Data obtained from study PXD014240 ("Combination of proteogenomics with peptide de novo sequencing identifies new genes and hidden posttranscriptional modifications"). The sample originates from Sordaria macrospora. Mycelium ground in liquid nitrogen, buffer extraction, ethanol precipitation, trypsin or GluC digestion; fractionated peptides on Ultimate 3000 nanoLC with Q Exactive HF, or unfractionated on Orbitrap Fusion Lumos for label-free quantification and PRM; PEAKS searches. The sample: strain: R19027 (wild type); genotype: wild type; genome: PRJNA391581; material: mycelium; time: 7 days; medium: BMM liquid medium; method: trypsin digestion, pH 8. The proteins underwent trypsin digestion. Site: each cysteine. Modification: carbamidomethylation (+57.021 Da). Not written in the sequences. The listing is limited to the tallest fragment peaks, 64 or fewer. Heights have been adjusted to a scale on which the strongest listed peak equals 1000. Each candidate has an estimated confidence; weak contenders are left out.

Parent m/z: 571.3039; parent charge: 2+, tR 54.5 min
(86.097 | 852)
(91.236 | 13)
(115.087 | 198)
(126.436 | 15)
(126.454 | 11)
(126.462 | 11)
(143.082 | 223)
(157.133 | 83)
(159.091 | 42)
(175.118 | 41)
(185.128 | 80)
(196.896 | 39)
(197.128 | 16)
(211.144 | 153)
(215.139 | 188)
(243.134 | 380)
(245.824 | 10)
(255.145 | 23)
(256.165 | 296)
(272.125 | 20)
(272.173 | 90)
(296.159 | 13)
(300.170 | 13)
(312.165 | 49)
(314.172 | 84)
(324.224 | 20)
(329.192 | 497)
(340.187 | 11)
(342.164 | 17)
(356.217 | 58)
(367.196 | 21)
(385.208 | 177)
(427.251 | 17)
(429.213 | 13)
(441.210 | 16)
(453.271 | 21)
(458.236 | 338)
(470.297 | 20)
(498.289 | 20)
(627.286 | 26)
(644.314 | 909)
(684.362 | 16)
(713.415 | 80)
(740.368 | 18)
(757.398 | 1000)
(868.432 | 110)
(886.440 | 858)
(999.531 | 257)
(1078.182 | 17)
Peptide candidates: {"AALELWEGPR": "confident"}
Modifications: none
Theoretical neutral mass: 1140.5928 Da
Mass error: +0.4 ppm
Intensity explained: 93%
From protein: NmrA-like domain-containing protein (SMACR_04430, A0A8S9A7G9)
Location: 380-389
Taxon: Sordaria macrospora
Observed mass: 1140.593 Da
Stretches of unproven order: none
Annotation:
(86.097 | 852) imm. L/I
(91.236 | 13) ?
(115.087 | 198) a2
(126.436 | 15) ?
(126.454 | 11) ?
(126.462 | 11) ?
(143.082 | 223) b2
(157.133 | 83) internal AL-CO
(159.091 | 42) imm. W
(175.118 | 41) y1
(185.128 | 80) internal AL
(196.896 | 39) ?
(197.128 | 16) ?
(211.144 | 153) ?
(215.139 | 188) internal LE-CO
(243.134 | 380) internal LE
(245.824 | 10) ?
(255.145 | 23) y2-NH3
(256.165 | 296) b3
(272.125 | 20) ?
(272.173 | 90) y2
(296.159 | 13) internal ALE-H2O
(300.170 | 13) internal LW
(312.165 | 49) y3-NH3
(314.172 | 84) internal ALE
(324.224 | 20) ?
(329.192 | 497) y3
(340.187 | 11) ?
(342.164 | 17) ?
(356.217 | 58) internal LEL
(367.196 | 21) b4-H2O
(385.208 | 177) b4
(427.251 | 17) ?
(429.213 | 13) internal ELW
(441.210 | 16) y4-NH3
(453.271 | 21) ?
(458.236 | 338) y4
(470.297 | 20) a5
(498.289 | 20) b5
(627.286 | 26) y5-NH3
(644.314 | 909) y5
(684.362 | 16) ?
(713.415 | 80) ?
(740.368 | 18) y6-NH3
(757.398 | 1000) y6
(868.432 | 110) y7-H2O
(886.440 | 858) y7
(999.531 | 257) y8
(1078.182 | 17) ?